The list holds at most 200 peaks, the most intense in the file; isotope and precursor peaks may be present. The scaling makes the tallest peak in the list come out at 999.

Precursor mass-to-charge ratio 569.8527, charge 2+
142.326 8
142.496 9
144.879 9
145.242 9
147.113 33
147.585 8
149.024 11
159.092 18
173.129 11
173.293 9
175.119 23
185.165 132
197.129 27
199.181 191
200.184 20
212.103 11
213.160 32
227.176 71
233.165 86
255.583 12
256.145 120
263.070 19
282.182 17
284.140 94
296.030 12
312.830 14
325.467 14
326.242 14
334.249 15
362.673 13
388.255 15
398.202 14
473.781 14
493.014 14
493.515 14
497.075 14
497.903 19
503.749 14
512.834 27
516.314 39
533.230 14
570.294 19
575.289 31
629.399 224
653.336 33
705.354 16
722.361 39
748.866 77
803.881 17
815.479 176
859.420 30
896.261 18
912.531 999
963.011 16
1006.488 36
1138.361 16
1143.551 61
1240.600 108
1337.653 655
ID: IIPWIQQLK
Estimated probability: 0.99
Modified residues: none
Molecular formula: C56H91N13O12
Theoretical neutral mass: 1137.6910 Da
Mass error: -0.1 ppm
Share of listed intensity explained: 52%
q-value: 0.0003
Source protein: Mediator of RNA polymerase II transcription subunit 14 (Med14, A2ABV5)
Residues the ladder does not order: Q7-L8
Peaks accounted for:
* 912.53 = y7
* 629.40 = y5
* 199.18 = a2
* 815.48 = y6
* 256.15 = internal PW-CO
* 284.14 = internal PW
* 227.18 = b2
* 516.31 = y4
* 147.11 = y1
* 200.18 = a2 M+1
* 159.09 = immonium W
* 388.26 = y3

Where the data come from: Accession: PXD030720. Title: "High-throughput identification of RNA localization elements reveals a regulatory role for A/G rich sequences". The sample material stems from Mus musculus. Conditions of this sample: material: RNA pull-down eluate from differentiated neuronal cell lysate; extract: desthiobiotinylated RNA affinity purification. Protease for the digest: trypsin. The measurements were made on Q Exactive HF. Fragments with a clear isotope pattern were recalculated as singly charged ions.